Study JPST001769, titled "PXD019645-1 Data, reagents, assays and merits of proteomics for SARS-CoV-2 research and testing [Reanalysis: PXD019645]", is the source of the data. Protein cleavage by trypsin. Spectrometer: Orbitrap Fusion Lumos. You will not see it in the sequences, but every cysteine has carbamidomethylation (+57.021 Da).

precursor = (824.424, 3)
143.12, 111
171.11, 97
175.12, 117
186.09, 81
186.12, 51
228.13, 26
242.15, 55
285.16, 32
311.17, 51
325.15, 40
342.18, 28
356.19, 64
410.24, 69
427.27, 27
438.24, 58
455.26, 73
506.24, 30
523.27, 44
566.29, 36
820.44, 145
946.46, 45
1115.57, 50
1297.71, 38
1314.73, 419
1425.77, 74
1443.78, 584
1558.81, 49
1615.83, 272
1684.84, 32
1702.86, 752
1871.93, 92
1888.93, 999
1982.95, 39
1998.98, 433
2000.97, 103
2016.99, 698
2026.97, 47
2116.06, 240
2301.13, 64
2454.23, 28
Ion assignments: 175.12 is y1, 523.27 is y5, 820.44 is y8, 1314.73 is y12, 1443.78 is y13, 1558.81 is y14, 1615.83 is y15, 1702.86 is y16, 1888.93 is y17, 2016.99 is y18, 2116.06 is y19, 1115.57 is y20^2, 2301.13 is y21, 171.11 is b2, 242.15 is b3, 356.19 is b4, 455.26 is b5, 506.24 is y5-17, 1297.71 is y12-17, 1425.77 is y13-18, 1684.84 is y16-18, 1998.98 is y18-18, 438.24 is b5-17, 566.29 is b6-17, 143.12 is a2, 427.27 is a5, 186.09 is int AN, 228.13 is int VQ, 285.16 is int ANV, 342.18 is int NVQ
Peptide call: GLANVQWSGDEPLQRPVTPGGHR
Estimated probability: 99%
Chemical formula: C107H167N35O33; Matched intensity: 91%; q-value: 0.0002; Neutral mass: 2470.250 Da; Stretches of unproven order: G1-L2, P12-R15, P16-T18, P19-H22